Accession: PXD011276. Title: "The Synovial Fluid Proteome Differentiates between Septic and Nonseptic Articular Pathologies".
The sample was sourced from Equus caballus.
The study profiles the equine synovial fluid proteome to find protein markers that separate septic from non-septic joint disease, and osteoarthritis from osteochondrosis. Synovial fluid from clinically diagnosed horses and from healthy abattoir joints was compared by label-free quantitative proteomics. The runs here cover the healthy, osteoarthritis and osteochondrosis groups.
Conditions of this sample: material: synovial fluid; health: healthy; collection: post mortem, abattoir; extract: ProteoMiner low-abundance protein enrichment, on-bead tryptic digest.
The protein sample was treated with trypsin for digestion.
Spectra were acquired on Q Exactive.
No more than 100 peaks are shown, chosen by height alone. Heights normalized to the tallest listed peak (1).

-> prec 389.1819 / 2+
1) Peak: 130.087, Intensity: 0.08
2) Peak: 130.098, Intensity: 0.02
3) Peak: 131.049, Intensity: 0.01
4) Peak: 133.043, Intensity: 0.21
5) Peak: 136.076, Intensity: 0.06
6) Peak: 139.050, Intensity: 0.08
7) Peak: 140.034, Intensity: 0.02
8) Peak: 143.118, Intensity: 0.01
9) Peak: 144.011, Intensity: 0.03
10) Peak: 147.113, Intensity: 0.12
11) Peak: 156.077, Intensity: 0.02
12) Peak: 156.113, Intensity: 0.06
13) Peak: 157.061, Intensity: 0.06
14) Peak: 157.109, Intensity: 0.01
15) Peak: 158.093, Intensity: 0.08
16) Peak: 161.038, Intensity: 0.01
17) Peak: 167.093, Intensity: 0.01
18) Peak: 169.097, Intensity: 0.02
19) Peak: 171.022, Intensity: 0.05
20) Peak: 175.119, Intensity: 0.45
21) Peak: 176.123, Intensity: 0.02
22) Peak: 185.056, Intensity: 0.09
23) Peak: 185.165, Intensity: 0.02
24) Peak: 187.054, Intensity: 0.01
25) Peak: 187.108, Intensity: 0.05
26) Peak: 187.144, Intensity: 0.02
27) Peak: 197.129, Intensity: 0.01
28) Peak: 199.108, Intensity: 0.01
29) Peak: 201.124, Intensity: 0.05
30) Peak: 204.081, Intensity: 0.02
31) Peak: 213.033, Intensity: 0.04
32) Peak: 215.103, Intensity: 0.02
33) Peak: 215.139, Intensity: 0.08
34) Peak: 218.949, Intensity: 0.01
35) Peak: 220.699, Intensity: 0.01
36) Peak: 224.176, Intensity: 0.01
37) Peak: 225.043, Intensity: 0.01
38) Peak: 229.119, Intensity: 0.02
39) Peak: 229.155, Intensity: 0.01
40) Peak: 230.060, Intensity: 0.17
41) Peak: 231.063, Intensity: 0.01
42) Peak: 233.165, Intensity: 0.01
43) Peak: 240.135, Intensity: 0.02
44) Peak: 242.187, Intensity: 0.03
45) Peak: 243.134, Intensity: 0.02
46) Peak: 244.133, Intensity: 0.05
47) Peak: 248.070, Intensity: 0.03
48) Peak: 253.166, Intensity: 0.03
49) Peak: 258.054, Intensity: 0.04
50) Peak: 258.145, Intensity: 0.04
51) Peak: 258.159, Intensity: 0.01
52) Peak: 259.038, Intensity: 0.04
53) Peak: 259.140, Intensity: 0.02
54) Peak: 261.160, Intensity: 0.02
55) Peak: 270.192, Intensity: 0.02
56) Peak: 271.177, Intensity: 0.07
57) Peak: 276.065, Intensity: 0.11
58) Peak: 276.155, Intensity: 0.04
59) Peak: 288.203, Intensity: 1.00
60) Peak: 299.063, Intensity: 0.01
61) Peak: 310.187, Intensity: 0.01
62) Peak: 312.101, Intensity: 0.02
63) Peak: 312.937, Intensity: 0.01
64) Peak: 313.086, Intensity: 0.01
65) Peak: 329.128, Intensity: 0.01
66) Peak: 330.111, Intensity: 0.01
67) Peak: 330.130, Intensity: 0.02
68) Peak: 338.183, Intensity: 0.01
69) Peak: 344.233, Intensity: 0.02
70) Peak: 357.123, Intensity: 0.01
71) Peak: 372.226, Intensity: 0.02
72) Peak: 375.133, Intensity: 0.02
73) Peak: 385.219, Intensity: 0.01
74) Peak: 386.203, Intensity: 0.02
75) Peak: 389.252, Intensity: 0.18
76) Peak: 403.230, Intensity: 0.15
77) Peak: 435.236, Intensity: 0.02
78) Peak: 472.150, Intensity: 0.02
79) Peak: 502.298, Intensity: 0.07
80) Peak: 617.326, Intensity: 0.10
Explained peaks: y1-18 at 157.109, y1-17 at 158.093, y1 at 175.119, y1 M+1 at 176.123, int. DL-28 at 201.124, int. DL at 229.119, int. DD at 231.063, y2-18 at 270.192, y2-17 at 271.177, y2 at 288.203, b4-18 at 357.123, b4 at 375.133, y3-18 at 385.219, y3-17 at 386.203, y3 at 403.230, b5-18 at 472.150
Rank 1: GAMDDLR
Assignment confidence: favoured
Could also be: none in contention